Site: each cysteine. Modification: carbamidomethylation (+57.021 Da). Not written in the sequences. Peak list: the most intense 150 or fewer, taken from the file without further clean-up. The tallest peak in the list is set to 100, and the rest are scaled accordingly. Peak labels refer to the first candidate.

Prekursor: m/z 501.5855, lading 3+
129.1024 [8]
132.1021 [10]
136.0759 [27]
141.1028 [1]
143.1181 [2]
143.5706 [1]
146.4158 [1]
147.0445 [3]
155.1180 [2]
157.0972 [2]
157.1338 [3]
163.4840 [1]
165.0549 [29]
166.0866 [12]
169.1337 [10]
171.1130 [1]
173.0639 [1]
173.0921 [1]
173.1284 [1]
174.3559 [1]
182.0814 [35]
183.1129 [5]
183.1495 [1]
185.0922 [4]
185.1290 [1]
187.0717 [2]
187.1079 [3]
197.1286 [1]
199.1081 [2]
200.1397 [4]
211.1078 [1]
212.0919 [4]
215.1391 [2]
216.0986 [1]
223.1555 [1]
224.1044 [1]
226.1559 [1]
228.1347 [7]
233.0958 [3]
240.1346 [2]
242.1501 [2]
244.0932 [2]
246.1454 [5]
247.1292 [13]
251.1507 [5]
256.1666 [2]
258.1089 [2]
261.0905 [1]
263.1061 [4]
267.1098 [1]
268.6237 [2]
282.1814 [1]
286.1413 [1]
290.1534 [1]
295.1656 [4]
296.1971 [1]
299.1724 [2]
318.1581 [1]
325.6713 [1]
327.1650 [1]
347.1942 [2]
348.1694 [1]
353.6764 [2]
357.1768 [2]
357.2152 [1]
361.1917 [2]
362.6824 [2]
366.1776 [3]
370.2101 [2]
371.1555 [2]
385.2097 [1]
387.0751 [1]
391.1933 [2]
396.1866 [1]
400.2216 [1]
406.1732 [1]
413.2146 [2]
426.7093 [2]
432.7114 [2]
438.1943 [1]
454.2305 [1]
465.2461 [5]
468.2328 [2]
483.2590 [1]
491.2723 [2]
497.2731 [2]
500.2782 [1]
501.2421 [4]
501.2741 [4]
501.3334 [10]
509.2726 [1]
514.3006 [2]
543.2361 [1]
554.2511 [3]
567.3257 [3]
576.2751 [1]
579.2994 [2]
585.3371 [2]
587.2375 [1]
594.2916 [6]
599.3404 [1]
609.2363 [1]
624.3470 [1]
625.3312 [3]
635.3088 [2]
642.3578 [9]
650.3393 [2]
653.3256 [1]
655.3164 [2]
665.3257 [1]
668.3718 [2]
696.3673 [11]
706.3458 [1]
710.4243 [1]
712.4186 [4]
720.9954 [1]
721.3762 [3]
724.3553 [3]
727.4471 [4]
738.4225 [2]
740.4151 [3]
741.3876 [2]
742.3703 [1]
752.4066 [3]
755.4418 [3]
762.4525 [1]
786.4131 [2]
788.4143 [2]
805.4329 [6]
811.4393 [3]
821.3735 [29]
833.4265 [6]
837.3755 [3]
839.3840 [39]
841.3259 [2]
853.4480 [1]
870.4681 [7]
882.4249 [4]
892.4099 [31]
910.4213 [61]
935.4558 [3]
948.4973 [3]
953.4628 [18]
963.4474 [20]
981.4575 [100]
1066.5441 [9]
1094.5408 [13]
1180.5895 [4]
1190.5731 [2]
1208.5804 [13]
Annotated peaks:
Y immonium	136.0759
internal-VA-CO	143.1181
internal-AI-CO	157.1338
internal-VA	171.1130
y(1)	182.0814
internal-AI	185.1290
internal-AD	187.0717
internal-IN-CO	200.1397
internal-IN	228.1347
a(2)	233.0958
internal-AAI	256.1666
internal-ADA	258.1089
b(2)	261.0905
b(4)-H2O^2+	268.6237
internal-VAD	286.1413
y(2)	295.1656
internal-AIN	299.1724
b(5)-H2O^2+	318.1581
b(5)^2+	327.1650
b(6)-H2O^2+	353.6764
internal-VADA	357.1768
b(6)^2+	362.6824
internal-AAIN	370.2101
b(4)	554.2511
b(5)-H2O	635.3088
b(5)	653.3256
b(6)-H2O	706.3458
b(6)	724.3553
b(7)-H2O	821.3735
b(7)	839.3840
a(8)	882.4249
b(8)-H2O	892.4099
b(8)	910.4213
a(9)	953.4628
b(9)-H2O	963.4474
b(9)	981.4575
a(10)	1066.5441
b(10)	1094.5408
a(11)	1180.5895
b(11)-H2O	1190.5731
b(11)	1208.5804
Leading candidate: EMHRVADAAINIY (very strong, 99%)
Mods: none | Calculated mass: 1501.7347 Da | Precursor mass error: -0.1 ppm | Explained intensity: 59% | Backbone bonds with an ion: 10 of 12 | Source protein: Very long-chain specific acyl-CoA dehydrogenase, mitochondrial (acdh-12, Q19057) | Organism: Caenorhabditis elegans

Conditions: Origin (species): Caenorhabditis elegans. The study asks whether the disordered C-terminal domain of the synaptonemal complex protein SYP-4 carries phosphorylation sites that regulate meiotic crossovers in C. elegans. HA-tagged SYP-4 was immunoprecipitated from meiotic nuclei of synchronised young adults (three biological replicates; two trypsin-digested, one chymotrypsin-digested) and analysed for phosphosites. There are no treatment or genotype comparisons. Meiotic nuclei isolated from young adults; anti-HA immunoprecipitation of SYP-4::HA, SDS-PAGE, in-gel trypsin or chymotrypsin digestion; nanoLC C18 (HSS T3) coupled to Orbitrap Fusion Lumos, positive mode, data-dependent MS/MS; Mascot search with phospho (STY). Experimental condition: strain: syp-4::ha(ie29); gfp::cosa-1(meIs8); genotype: HA-tagged SYP-4, GFP-tagged COSA-1; material: meiotic nuclei from germline; time: young adult (48 hours after L1); medium: peptone-enriched nematode growth medium with E. coli OP50; treatment: bait: anti-HA antibody (SYP-4::HA); extract: anti-HA immunoprecipitation, in-gel digestion. Enzymatic digestion was performed using chymotrypsin.